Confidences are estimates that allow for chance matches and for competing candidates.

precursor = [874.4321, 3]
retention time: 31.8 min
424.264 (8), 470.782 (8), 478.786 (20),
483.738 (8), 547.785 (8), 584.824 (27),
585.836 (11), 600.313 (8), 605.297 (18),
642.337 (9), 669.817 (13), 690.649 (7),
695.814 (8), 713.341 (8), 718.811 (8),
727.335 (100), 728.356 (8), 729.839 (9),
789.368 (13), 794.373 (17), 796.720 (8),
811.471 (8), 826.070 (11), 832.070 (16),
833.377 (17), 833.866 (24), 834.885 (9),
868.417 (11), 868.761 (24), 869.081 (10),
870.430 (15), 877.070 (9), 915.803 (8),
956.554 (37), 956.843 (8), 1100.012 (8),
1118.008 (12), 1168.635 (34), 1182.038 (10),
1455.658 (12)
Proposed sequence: KLQ[Deamidated]EAHDEKEEDPDPSVHLYLK
Estimated probability: 45%
Could also be: other (55%)
Marked peaks: b12^2+ = 727.335, y8 = 956.554, y10 = 1168.635, y10^2+ = 584.824, prec-NH3^3+ = 868.761, y8^2+ = 478.786, b10^2+ = 605.297, b14^2+ = 833.377, b11^2+ = 669.817, prec-H2O^3+ = 868.417, y20-NH3^2+ = 1182.038, y11^2+ = 642.337, b12-NH3^2+ = 718.811, b19^2+ = 1100.012

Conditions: The sample comes from Adineta vaga. Sample conditions: material: whole animal soluble protein extract. The enzyme used for digestion was trypsin. The instrument was timsTOF Pro.